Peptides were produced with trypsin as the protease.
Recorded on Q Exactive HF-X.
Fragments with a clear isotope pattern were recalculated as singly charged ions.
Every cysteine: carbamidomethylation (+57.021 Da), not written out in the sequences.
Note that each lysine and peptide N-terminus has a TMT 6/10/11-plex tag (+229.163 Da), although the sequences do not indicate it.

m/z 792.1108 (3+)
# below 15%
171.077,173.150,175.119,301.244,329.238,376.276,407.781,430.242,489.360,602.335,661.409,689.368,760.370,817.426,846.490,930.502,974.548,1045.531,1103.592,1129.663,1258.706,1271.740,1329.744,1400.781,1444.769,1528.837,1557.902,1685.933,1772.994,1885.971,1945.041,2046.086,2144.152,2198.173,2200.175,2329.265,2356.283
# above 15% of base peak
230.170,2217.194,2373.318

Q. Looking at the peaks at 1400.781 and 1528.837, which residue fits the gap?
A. Observed difference: 128.056. Matching residue: glutamine (Q). Residue mass: 128.059.

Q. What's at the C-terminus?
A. Lysine, i.e. K.

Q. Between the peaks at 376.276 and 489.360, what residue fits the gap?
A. A gap of 113.084 fits leucine or isoleucine (L/I), residue mass 113.084.

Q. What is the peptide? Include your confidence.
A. VTGDSQPKEQGQGDLK, 0.99

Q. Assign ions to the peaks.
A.
| m/z | ion |
|---|---|
| 230.170 | cleaved tag |
| 489.360 | y2 |
| 1557.902 | y10 |
| 1885.971 | b14 |
| 1772.994 | y12 |
| 602.335 | b4 |
| 2046.086 | y15 |
| 329.238 | b1 |
| 1400.781 | b9 |
| 846.490 | y6 |
| 817.426 | b6 |
| 301.244 | a1 |
| 376.276 | y1 |
| 1528.837 | b10 |
| 661.409 | y4 |
| 689.368 | b5 |
| 1271.740 | b8 |
| 974.548 | y7 |
| 1103.592 | y8 |
| 1945.041 | y14 |

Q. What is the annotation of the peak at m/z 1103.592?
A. The peak at m/z 1103.592 is assigned to y8, which represents the last 8 residues (EQGQGDLK), charge 1+.

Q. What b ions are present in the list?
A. b1, b4, b5, b6, b8, b9, b10 and b14.